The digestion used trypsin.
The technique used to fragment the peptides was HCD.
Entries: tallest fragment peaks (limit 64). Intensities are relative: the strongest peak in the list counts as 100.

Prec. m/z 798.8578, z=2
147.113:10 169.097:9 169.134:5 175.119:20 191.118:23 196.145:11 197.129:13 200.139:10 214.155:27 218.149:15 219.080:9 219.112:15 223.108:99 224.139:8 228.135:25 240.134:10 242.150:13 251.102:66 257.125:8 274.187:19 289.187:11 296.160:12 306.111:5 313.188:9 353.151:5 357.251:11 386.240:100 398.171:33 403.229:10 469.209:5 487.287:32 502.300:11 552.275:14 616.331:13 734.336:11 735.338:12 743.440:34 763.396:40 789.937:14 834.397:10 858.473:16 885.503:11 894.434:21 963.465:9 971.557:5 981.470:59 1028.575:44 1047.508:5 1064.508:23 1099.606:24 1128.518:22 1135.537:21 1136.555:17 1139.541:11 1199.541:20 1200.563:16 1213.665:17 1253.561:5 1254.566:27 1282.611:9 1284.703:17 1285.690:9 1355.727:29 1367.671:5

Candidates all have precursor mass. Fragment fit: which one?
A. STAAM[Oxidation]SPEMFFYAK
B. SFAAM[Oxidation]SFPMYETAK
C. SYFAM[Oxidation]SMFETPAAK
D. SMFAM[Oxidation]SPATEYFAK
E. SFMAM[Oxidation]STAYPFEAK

Candidate C. Matches among the b and y ions: 2 for A, 2 for B, 13 for C, 3 for D and 2 for E.

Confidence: 99%
Ions assigned: 147.113 [y1] | 169.097 [int PA] | 191.118 [int FA-CO] | 200.139 [y2-H2O] | 218.149 [y2] | 219.080 [int AM[Oxidation]] | 219.112 [int FA] | 223.108 [a2] | 240.134 [int PAA] | 251.102 [b2] | 289.187 [y3] | 306.111 [int AM[Oxidation]S] | 386.240 [y4] | 398.171 [b3] | 469.209 [b4] | 487.287 [y5] | 616.331 [y6] | 763.396 [y7] | 894.434 [y8] | 963.465 [y9-H2O] | 981.470 [y9] | 1064.508 [y10-CH4SO] | 1135.537 [y11-CH4SO] | 1199.541 [y11] | 1282.611 [y12-CH4SO]
Further peaks fit a co-eluting peptide: QIAANAGLDGAIVLDR, 2+, precursor 798.94. Ions: 175.119 [y1] | 242.150 [b2] | 313.188 [b3] | 403.229 [y3] | 502.300 [y4] | 743.440 [y7] | 971.557 [y9] | 1028.575 [y10] | 1099.606 [y11] | 1355.727 [y14]